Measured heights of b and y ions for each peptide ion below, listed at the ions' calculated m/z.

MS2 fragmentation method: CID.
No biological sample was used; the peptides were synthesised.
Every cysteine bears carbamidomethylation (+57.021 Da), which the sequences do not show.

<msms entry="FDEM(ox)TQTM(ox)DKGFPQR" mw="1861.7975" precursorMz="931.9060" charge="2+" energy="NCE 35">
<mass>303.178 392.145 400.230 424.225 539.181 547.299 548.266 604.320 612.296 630.250 640.228 658.760 662.819 732.294 732.415 800.858 847.442 858.372 869.335 994.477 1016.370 1095.525 1131.397 1223.584 1259.492 1316.513 1324.631 1463.582 1471.667 1560.635 1600.709 1688.693</mass>
<I>1 2 43 1 6 14 2 48 2 3 3 2 3 87 87 100 25 8 40 8 4 18 24 9 7 5 10 32 1 2 1 4</I>
<label>"y2" "b3" "y3" "y7^2" "b4" "y4" "y9^2" "y5" "y10^2" "b10^2" "b5" "b11^2" "y11^2" "b12^2" "y6" "y13^2" "y7" "y14^2" "b7" "y8" "b8" "y9" "b9" "y10" "b10" "b11" "y11" "b12" "y12" "b13" "y13" "b14"</label>
</msms>

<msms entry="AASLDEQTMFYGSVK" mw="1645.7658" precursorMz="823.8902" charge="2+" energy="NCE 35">
<mass>230.114 246.181 333.213 343.198 390.235 416.207 458.225 466.731 553.298 587.267 595.282 652.795 700.366 709.337 715.326 752.853 788.372 816.373 831.407 932.455 947.414 1060.513 1094.482 1189.556 1257.546 1304.583 1314.567 1401.599 1417.667 1500.667 1504.699</mass>
<I>1 3 14 4 45 1 16 1 70 13 3 3 99 24 22 38 9 7 52 100 27 64 24 55 23 77 14 5 6 7 4</I>
<label>"b3" "y2" "y3" "b4" "y4" "y7^2" "b5" "y8^2" "y5" "b6" "y10^2" "y11^2" "y6" "y12^2" "b7" "y13^2" "y14^2" "b8" "y7" "y8" "b9" "y9" "b10" "y10" "b11" "y11" "b12" "b13" "y12" "b14" "y13"</label>
</msms>

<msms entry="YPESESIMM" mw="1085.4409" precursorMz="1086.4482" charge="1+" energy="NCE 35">
<mass>390.166 477.198 481.215 606.241 610.258 693.273 697.290 806.357 826.332 923.385 937.397</mass>
<I>16 18 1 40 1 37 5 100 12 11 63</I>
<label>"b3" "b4" "y4" "b5" "y5" "b6" "y6" "b7" "y7" "y8" "b8"</label>
</msms>

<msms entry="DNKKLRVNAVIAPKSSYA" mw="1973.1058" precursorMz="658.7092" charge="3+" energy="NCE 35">
<mass>230.077 253.118 278.142 300.179 340.150 358.172 362.187 378.230 418.729 427.182 427.764 468.263 486.267 503.782 520.304 555.277 560.803 569.838 599.351 610.338 626.380 652.330 661.899 688.388 710.425 723.367 744.930 755.452 774.473 808.978 817.989 836.451 854.521 861.505 873.025 935.520 943.036 968.564 1006.557 1039.601 1120.600 1138.669 1219.668 1251.753 1322.790</mass>
<I>3 8 1 3 6 4 1 2 4 8 8 7 7 10 29 15 19 100 16 8 98 49 16 15 18 42 45 4 18 84 8 58 3 17 10 10 26 4 3 4 3 5 1 3 9</I>
<label>"b2" "y2" "y5^2" "b5^2" "y3" "b3" "y7^2" "b6^2" "y8^2" "y4" "b7^2" "y9^2" "b4" "y10^2" "b9^2" "y5" "y11^2" "b10^2" "b5" "y12^2" "b11^2" "y6" "b12^2" "y13^2" "b13^2" "y7" "y14^2" "b6" "b14^2" "y15^2" "b15^2" "y8" "b7" "b16^2" "y16^2" "y9" "b17^2" "b8" "y10" "b9" "y11" "b10" "y12" "b11" "b12"</label>
</msms>

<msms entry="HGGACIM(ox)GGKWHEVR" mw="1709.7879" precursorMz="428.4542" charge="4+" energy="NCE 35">
<mass>162.077 175.119 180.768 195.088 202.119 242.092 242.794 252.109 270.648 274.187 285.493 298.634 323.146 323.507 329.150 363.688 372.519 391.176 403.230 410.213 427.735 436.862 456.246 463.557 479.877 483.177 484.757 487.236 493.221 506.243 525.250 540.289 558.274 586.260 596.261 614.816 654.790 719.311 726.368 730.350 743.296 800.318 854.463 857.339 968.506 985.434</mass>
<I>1 4 1 2 1 7 2 2 2 9 1 10 9 9 1 4 36 3 9 32 1 1 6 5 5 42 71 3 2 6 16 5 100 5 23 6 1 1 4 1 1 1 1 1 1 1</I>
<label>"b4^2" "y1" "y4^3" "b2" "y3^2" "b5^2" "y5^3" "b3" "y4^2" "y2" "y6^3" "b6^2" "b4" "y8^3" "b10^3" "y5^2" "y9^3" "b11^3" "y3" "y10^3" "y6^2" "b12^3" "y7^2" "y11^3" "b13^3" "b5" "y8^2" "y12^3" "b10^2" "y13^3" "y14^3" "y4" "y9^2" "b11^2" "b6" "y10^2" "b12^2" "b13^2" "y5" "y12^2" "b7" "b8" "y6" "b9" "y8" "b10"</label>
</msms>

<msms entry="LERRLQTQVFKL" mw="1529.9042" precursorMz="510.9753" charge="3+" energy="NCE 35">
<mass>200.121 204.136 243.134 260.197 278.172 334.714 368.224 398.743 399.235 407.265 432.253 449.267 488.795 506.334 555.336 562.830 566.846 634.392 644.896 668.420 700.412 709.417 735.440 796.479 863.499 897.526 976.583 1025.585 1124.653 1271.722</mass>
<I>1 1 3 8 1 1 1 1 1 3 1 2 2 1 3 100 1 1 15 1 80 32 1 1 1 1 1 1 1 1</I>
<label>"b3^2" "y3^2" "b2" "y2" "b4^2" "b5^2" "y6^2" "b6^2" "b3" "y3" "y7^2" "b7^2" "y8^2" "y4" "b4" "b9^2" "y9^2" "y5" "y10^2" "b5" "b11^2" "y11^2" "y6" "b6" "y7" "b7" "y8" "b8" "b9" "b10"</label>
</msms>

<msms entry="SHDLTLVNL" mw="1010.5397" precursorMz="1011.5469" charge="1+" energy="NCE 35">
<mass>340.125 345.213 453.209 458.297 554.257 559.345 667.341 672.429 766.409 787.456 880.452 924.515</mass>
<I>3 1 4 1 8 1 33 1 100 1 32 1</I>
<label>"b3" "y3" "b4" "y4" "b5" "y5" "b6" "y6" "b7" "y7" "b8" "y8"</label>
</msms>

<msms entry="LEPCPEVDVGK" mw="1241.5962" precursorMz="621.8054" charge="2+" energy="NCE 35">
<mass>204.134 243.134 259.153 303.203 340.187 372.200 418.230 452.216 500.217 500.742 517.298 565.263 597.270 646.341 726.313 743.393 825.381 903.424 940.408 1000.477 1039.476 1096.498</mass>
<I>1 3 1 1 1 1 1 1 1 100 1 1 1 1 1 3 1 1 1 12 1 1</I>
<label>"y2" "b2" "y5^2" "y3" "b3" "y7^2" "y4" "y8^2" "b4" "y9^2" "y5" "y10^2" "b5" "y6" "b6" "y7" "b7" "y8" "b8" "y9" "b9" "b10"</label>
</msms>

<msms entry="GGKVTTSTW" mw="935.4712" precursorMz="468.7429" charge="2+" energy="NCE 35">
<mass>171.610 205.097 222.134 243.145 306.145 316.174 342.214 366.698 393.177 411.721 440.232 443.261 494.225 544.309 595.272 631.341 694.341 732.389 822.436 879.457</mass>
<I>1 63 1 7 44 3 23 5 17 3 27 75 46 22 21 33 14 100 1 1</I>
<label>"b4^2" "y1" "b5^2" "b3" "y2" "b7^2" "b4" "b8^2" "y3" "y7^2" "y8^2" "b5" "y4" "b6" "y5" "b7" "y6" "b8" "y7" "y8"</label>
</msms>

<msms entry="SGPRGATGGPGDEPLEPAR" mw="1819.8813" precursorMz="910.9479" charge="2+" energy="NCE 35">
<mass>343.209 371.186 398.215 419.712 448.223 455.236 472.251 492.243 505.736 526.273 569.280 585.336 618.784 627.321 648.315 675.326 682.388 684.342 739.847 741.364 788.374 790.395 811.431 823.892 838.417 838.921 867.432 895.438 926.458 983.479 1010.465 1080.532 1137.553 1139.508 1194.575 1236.560 1295.623 1349.644 1366.660 1423.681 1478.687 1575.740 1646.777</mass>
<I>13 1 3 1 1 1 2 1 1 1 1 1 1 1 1 1 40 3 1 3 1 1 77 1 2 2 3 3 1 1 100 4 4 25 5 1 3 3 1 7 19 1 2</I>
<label>"y3" "b9^2" "b4" "b10^2" "b11^2" "b5" "y4" "y9^2" "b12^2" "b6" "y11^2" "y5" "b14^2" "b7" "y13^2" "b15^2" "y6" "b8" "b16^2" "b9" "b17^2" "y16^2" "y7" "b18^2" "b10" "y17^2" "y18^2" "b11" "y8" "y9" "b12" "y10" "y11" "b13" "y12" "b14" "y13" "b15" "y14" "y15" "b16" "b17" "b18"</label>
</msms>